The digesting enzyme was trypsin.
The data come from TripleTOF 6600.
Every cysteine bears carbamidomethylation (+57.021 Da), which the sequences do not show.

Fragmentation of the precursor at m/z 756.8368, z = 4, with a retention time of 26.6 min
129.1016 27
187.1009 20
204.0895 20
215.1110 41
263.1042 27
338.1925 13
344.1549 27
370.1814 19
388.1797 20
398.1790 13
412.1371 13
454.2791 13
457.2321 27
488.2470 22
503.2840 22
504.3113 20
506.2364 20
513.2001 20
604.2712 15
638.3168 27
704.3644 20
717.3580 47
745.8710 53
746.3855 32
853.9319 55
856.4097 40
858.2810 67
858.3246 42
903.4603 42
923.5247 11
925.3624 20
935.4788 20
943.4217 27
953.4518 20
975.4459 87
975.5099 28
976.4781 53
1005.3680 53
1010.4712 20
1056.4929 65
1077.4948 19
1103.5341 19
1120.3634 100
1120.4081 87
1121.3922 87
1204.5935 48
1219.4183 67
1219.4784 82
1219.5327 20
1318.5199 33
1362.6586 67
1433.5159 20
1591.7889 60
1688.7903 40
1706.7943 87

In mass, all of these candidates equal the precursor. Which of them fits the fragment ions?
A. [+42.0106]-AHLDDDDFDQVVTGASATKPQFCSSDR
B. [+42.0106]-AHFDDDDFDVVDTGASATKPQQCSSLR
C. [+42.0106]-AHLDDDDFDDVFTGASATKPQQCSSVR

Selected: B, [+42.0106]-AHFDDDDFDVVDTGASATKPQQCSSLR.

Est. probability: 99%
Explained peaks: 370.18 -> a3, 398.18 -> b3, 488.25 -> y8++, 513.20 -> b4, 604.27 -> y5-H2O, 638.32 -> y11++, 717.36 -> y13++, 745.87 -> y14++, 858.28 -> b7, 903.46 -> y17++, 975.45 -> y8, 1005.37 -> b8, 1010.47 -> y19++, 1103.53 -> y9, 1120.36 -> b9, 1204.59 -> y10, 1318.52 -> b11, 1362.66 -> y12, 1433.52 -> b12, 1591.79 -> y15, 1688.79 -> y16-H2O, 1706.79 -> y16